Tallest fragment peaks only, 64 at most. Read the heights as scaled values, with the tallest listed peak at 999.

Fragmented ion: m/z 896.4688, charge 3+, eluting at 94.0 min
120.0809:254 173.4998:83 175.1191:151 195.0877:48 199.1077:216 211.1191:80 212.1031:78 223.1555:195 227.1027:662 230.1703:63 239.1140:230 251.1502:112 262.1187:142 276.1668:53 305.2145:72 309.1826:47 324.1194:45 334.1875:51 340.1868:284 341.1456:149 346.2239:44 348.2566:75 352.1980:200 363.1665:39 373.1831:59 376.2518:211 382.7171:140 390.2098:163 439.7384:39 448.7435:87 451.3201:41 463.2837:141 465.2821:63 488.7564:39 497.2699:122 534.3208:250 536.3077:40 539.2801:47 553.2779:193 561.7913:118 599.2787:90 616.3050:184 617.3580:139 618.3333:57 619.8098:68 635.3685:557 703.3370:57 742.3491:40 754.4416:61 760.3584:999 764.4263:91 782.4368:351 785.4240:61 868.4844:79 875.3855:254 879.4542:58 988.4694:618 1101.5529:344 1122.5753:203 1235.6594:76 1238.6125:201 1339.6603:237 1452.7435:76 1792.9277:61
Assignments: 175.1191 [y1 +R] | 276.1668 [y2 +T] | 390.2098 [y3 +N] | 616.3050 [y5 +PE] | 703.3370 [y6 +S] | 760.3584 [y7 +G] | 875.3855 [y8 +D] | 988.4694 [y9 +L] | 1101.5529 [y10 +I] | 1238.6125 [y11 +H] | 619.8098 [y11^2] | 1339.6603 [y12 +T] | 1452.7435 [y13 +I] | 376.2518 [b1 +[TMTpro]-A] | 463.2837 [b2 +S] | 534.3208 [b3 +A] | 635.3685 [b4 +T] | 782.4368 [b5 +F] | 1122.5753 [b8 +NPE] | 1235.6594 [b9 +L] | 373.1831 [y3-NH3] | 599.2787 [y5-NH3] | 742.3491 [y7-H2O] | 617.3580 [b4-H2O] | 764.4263 [b5-H2O] | 879.4542 [b6-NH3] | 348.2566 [a1] | 754.4416 [a5] | 199.1077 [internal PE-CO] | 211.1191 [internal TH-CO] | 212.1031 [internal NP] | 223.1555 [internal HI-CO] | 227.1027 [internal PE] | 239.1140 [internal TH] | 251.1502 [internal HI] | 262.1187 [internal FN] | 334.1875 [internal ITH-H2O] | 340.1868 [internal PEL] | 341.1456 [internal NPE] | 352.1980 [internal ITH] | 363.1665 [internal TFN] | 465.2821 [internal LITH] | 120.0809 [F immonium] | 305.2145 [whole tag]
Candidate peptides:
  [TMTpro]-ASATFNPELITHILDGSPENTR | confident
Modifications: a TMTpro tag on the N-terminus; Formula: C111[13C]7H188N30[15N]2O39; Calculated mass: 2686.3887 Da; Precursor error: -1.5 ppm; Intensity explained: 86%; From protein: Peroxisomal acyl-coenzyme A oxidase 1 (Acox1, P07872); Organism: Rattus norvegicus; Measured neutral mass: 2686.385 Da; Stretches of unproven order: N6-E8, P18-E19

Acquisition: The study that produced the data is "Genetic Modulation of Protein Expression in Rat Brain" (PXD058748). Source species: Rattus norvegicus. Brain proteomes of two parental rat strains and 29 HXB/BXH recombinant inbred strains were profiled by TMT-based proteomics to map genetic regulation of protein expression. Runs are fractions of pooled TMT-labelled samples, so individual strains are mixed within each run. Digestion protease: trypsin. Instrument: Orbitrap Fusion, HCD.